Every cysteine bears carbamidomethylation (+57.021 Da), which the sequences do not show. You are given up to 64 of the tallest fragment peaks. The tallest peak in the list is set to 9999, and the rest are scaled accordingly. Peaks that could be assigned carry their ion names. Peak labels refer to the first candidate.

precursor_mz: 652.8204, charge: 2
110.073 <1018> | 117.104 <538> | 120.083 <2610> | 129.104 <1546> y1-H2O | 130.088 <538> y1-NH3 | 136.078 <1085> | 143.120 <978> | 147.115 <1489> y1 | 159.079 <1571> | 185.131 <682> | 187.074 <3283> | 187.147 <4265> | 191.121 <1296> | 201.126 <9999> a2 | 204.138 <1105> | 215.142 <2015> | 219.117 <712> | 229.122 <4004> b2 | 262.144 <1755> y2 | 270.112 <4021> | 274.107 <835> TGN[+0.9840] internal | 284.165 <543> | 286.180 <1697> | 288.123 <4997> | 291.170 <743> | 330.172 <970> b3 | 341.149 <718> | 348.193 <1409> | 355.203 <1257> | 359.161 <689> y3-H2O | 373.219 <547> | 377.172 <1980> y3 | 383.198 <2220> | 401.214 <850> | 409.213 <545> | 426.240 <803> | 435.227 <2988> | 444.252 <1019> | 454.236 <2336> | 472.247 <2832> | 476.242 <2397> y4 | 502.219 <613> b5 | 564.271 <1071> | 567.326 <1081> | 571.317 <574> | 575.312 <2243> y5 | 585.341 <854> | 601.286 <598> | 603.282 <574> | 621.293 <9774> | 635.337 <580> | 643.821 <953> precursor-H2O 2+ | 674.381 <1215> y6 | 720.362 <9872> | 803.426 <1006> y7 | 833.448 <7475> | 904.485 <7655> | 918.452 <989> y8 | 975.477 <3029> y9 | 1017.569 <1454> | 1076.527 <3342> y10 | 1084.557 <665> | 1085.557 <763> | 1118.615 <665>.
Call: DLTGN[+0.9840]EVVVDDK, 99%
Chemical formula: C54H89N13O24
Theoretical neutral mass: 1303.6143 Da
Precursor error: +9.1 ppm
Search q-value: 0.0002
Protein: Putative hemin transport system permease protein HrtB (BTBSAS_10223, A0A1D2KZ04)
Residues: 130-141
Precursor neutral mass: 1303.626 Da
Residues whose order the peaks leave open: D1-L2

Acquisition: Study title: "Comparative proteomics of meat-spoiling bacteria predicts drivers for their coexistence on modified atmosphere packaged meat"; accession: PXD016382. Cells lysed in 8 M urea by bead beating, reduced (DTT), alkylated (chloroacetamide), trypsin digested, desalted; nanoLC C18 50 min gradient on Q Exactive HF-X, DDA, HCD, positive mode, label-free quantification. Protein cleavage by trypsin. Mass spectrometer: Q Exactive HF-X. Fragmentation method: HCD.